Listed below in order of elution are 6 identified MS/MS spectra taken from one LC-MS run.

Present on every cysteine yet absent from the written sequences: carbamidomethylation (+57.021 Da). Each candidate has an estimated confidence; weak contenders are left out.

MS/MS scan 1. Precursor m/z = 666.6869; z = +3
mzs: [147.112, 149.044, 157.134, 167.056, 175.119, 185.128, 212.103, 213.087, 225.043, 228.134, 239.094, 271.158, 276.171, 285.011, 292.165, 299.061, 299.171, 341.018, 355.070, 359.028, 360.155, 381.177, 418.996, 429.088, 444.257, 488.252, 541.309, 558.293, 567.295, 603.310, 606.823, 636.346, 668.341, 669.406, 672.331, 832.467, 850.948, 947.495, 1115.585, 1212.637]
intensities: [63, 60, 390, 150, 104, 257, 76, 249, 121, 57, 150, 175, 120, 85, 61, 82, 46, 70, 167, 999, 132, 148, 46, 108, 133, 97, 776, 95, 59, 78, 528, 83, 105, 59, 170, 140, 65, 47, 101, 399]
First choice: ALNPDFKPPADYKPPATR (99%)
Explained intensity: 64%
Bonds covered: 10 of 17
Precursor neutral mass: 1997.039 Da
Annotated peaks: 541.309: y5 | 606.823: y11^2 | 1212.637: y11 | 157.134: a2 | 185.128: b2 | 213.087: int(PD) | 271.158: y5^2 | 672.331: int(PPADYK) | 381.177: int(PPAD) | 832.467: y7 | 444.257: y4 | 360.155: int(PDF) | 276.171: int(FK) | 175.119: y1 | 1115.585: y10 | 488.252: int(PDFK) | 558.293: y10^2 | 212.103: int(NP) | 292.165: int(YK) | 567.295: y15^3 | 669.406: y6 | 228.134: int(LN) | 947.495: y8 | 299.171: b3

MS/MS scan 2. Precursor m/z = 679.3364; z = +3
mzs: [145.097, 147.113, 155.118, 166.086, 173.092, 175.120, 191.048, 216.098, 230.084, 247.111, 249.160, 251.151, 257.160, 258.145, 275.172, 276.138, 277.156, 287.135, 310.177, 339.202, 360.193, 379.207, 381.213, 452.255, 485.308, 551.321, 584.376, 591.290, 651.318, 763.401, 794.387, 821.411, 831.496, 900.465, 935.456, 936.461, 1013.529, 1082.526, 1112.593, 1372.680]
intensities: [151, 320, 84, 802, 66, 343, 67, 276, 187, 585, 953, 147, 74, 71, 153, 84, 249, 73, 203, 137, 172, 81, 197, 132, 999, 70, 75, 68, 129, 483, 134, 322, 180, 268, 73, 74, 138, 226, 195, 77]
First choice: LYTASQACLQHPDVAAYK (99%)
Explained intensity: 39%
Bonds covered: 11 of 17
Precursor neutral mass: 2034.987 Da
Annotated peaks: 249.160: a2 | 763.401: y7 | 147.113: y1 | 900.465: y8 | 277.156: b2 | 310.177: y2 | 381.213: y3 | 360.193: b3-18 | 794.387: y14^2 | 452.255: y4 | 651.318: y11^2 | 379.207: int(LQH) | 1372.680: y12 | 287.135: int(ASQ) | 551.321: y5

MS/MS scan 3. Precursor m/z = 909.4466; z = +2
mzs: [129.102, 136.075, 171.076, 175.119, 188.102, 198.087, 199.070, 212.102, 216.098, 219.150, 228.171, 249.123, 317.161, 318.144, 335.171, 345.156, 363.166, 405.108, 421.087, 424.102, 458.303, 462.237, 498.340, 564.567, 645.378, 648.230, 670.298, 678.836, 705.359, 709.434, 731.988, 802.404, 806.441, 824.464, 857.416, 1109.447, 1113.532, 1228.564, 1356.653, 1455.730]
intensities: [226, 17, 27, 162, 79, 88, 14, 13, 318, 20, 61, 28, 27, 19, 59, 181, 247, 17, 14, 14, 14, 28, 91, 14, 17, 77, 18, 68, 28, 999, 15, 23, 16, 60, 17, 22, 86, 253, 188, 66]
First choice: NTFVKDCEDPNPLIR (99%)
Explained intensity: 85%
Bonds covered: 9 of 14
Precursor neutral mass: 1816.879 Da
Annotated peaks: 709.434: y6 | 216.098: b2 | 1228.564: y10 | 363.166: b3 | 1356.653: y11 | 345.156: b3-18 | 175.119: y1 | 498.340: y4 | 198.087: b2-18 | 1113.532: y9 | 188.102: a2 | 678.836: y11^2 | 1455.730: y12 | 228.171: int(VK) | 824.464: y7 | 335.171: a3 | 462.237: b4 | 249.123: int(TF) | 705.359: b6 | 1109.447: b9 | 405.108: int(DCE) | 806.441: y7-18 | 199.070: b2-17 | 212.102: int(PN)

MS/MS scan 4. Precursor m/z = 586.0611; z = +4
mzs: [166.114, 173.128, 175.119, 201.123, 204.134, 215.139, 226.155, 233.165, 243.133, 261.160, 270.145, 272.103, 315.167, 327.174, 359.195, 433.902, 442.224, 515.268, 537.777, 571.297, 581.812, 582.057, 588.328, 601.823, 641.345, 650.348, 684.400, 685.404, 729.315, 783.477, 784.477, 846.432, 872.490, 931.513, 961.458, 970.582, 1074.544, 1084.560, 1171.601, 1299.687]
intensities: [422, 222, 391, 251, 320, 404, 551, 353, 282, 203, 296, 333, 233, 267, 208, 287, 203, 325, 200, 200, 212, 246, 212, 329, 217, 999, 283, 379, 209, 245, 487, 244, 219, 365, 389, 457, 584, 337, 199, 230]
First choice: QAADKAACLLPKLDELRDEGK (90%)
Explained intensity: 33%
Bonds covered: 7 of 20
Precursor neutral mass: 2340.215 Da
Annotated peaks: 650.348: y11^2 | 1074.544: y9 | 961.458: y8 | 601.823: y10^2 | 204.134: y2 | 433.902: y11^3 | 846.432: y7 | 315.167: y3-18 | 1299.687: y11 | 641.345: y11-18^2 | 359.195: y6^2 | 537.777: y9^2

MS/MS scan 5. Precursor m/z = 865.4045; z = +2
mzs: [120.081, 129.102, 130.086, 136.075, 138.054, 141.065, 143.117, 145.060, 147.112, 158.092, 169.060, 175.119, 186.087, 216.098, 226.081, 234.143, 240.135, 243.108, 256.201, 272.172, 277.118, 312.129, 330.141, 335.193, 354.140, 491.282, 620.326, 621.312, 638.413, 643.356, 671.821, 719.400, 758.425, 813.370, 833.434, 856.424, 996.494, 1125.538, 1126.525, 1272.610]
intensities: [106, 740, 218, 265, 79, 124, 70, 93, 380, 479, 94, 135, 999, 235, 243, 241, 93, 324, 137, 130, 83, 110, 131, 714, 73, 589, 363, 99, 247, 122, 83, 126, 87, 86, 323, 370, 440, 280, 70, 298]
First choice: NAGSQFEYNVEGVTSK (99%)
Explained intensity: 80%
Bonds covered: 13 of 15
Precursor neutral mass: 1728.794 Da
Annotated peaks: 186.087: b2 | 129.102: y1-18 | 335.193: y3 | 491.282: y5 | 158.092: a2 | 996.494: y9 | 147.112: y1 | 620.326: y6 | 243.108: b3 | 833.434: y8 | 1272.610: y11 | 1125.538: y10 | 136.075: imm. Y | 226.081: b3-17 | 234.143: y2 | 216.098: int(SQ) | 130.086: y1-17 | 330.141: b4 | 719.400: y7 | 312.129: b4-18 | 120.081: imm. F | 169.060: b2-17 | 145.060: int(GS) | 277.118: int(FE)

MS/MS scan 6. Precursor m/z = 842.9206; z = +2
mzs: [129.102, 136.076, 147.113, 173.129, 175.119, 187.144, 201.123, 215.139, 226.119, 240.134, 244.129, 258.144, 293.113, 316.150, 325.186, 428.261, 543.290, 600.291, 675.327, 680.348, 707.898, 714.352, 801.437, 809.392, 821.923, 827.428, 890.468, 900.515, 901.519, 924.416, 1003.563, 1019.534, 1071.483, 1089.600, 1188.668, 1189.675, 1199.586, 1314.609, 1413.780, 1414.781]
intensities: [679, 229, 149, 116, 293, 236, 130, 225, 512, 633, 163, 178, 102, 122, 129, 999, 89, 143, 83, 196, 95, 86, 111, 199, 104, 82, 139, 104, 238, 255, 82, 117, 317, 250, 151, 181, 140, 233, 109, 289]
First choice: [+43.0058]-TLIDKFDEHDGPVR (99%)
Explained intensity: 45%
Bonds covered: 10 of 13
Precursor neutral mass: 1683.827 Da
Annotated peaks: 428.261: y4 | 240.134: b2-18 | 1071.483: y9 | 175.119: y1 | 924.416: y8 | 1314.609: b11 | 809.392: y7 | 680.348: y6 | 258.144: b2 | 244.129: int(DK) | 600.291: y10^2 | 1199.586: y10 | 543.290: y5 | 714.352: y12^2

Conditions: Sampled organism(s): Homo sapiens. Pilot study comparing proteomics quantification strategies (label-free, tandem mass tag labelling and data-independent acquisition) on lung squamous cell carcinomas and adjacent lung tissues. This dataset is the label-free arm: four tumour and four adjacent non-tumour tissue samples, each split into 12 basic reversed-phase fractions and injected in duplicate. Recorded for this sample: material: lung tissue; clinical group: lung squamous cell carcinoma tumor; method: label-free LC-MS/MS, Q Exactive, basic reversed-phase fractionation; fraction: bRPLC fraction 08. Fragmentation type: HCD.